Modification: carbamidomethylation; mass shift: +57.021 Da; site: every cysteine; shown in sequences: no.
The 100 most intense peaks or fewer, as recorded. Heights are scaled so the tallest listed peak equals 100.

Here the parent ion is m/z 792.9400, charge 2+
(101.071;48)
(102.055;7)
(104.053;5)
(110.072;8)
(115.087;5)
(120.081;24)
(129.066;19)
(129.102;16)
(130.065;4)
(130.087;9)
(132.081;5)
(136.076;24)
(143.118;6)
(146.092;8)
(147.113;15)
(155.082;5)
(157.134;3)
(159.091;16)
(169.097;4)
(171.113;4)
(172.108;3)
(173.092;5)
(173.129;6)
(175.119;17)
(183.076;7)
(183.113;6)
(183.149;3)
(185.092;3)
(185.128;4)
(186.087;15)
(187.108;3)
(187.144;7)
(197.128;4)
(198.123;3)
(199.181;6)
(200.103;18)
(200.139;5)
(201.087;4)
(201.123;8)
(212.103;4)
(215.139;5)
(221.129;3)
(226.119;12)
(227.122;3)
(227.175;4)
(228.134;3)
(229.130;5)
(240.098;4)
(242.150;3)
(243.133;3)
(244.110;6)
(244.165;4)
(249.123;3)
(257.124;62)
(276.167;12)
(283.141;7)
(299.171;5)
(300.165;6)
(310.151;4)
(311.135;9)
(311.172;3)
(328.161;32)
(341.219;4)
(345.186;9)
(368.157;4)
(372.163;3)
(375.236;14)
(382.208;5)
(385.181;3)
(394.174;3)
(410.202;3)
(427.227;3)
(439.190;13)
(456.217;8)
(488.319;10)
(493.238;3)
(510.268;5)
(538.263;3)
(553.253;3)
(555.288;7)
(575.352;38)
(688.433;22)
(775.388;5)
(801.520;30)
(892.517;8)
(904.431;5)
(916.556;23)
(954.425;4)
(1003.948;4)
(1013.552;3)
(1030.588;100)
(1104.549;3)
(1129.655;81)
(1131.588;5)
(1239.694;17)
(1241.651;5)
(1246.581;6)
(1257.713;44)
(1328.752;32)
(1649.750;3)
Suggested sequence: AGQAQVNDLLSLVTR
Estimated confidence: confident
Mods: none
Theoretical neutral mass: 1583.8631 Da
Precursor mass error: +1.5 ppm
Bond coverage: 12 of 14
Species: Danio rerio
Neutral mass: 1583.865 Da
Labelled peaks: 101.07 [a2], 129.07 [b2], 172.11 [int(QA-CO)], 173.13 [int(LS-CO)], 175.12 [y1], 183.11 [int(LS-H2O)], 186.09 [int(GQ)], 199.18 [int(LL-CO)], 200.10 [int(QA)], 200.14 [int(QV-CO)], 201.12 [int(LS)], 227.18 [int(LL)], 228.13 [int(QV)], 229.13 [a3], 240.10 [b3-NH3], 257.12 [b3], 276.17 [y2], 299.17 [int(AQV)], 300.17 [a4], 310.15 [b4-H2O], 311.14 [b4-NH3], 328.16 [b4], 375.24 [y3], 385.18 [int(GQAQ)], 427.23 [int(QAQV)], 439.19 [b5-NH3], 456.22 [b5], 488.32 [y4], 538.26 [b6-NH3], 555.29 [b6], 575.35 [y5], 688.43 [y6], 801.52 [y7], 1013.55 [y9-NH3], 1030.59 [y9], 1129.66 [y10], 1239.69 [y11-H2O], 1257.71 [y11], 1328.75 [y12]

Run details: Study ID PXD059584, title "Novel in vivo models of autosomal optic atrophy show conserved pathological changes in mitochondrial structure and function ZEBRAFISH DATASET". In terms of species, the sample is from Danio rerio. Sample conditions: material: larval heads. Enzymatic digestion was performed using trypsin. For these measurements the instrument was Q Exactive. Fragment peaks have been charge-reduced to 1+ wherever their charge could be determined.